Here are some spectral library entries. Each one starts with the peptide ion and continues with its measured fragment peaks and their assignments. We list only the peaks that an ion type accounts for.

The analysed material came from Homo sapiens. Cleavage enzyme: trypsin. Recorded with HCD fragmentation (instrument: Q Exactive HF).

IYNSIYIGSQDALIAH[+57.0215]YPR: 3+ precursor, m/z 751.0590
175.119|31 = y1+
249.160|100 = a2+
272.172|46 = y2+
277.156|46 = b2+
315.167|29 = int. NSI
435.236|36 = y3+
460.221|33 = b4-H2O+
478.230|32 = b4+
629.315|38 = y4+
692.852|52 = y12++
700.353|85 = y5+
749.401|35 = y13++
813.434|53 = y6+
830.928|44 = y14++
831.423|56 = y14++ isotope
887.469|18 = y15++
926.520|29 = y7+
997.568|47 = y8+
1112.585|34 = y9+
1327.684|17 = y11+
1384.692|73 = y12+
1660.846|18 = y14+
Confidence: 0.90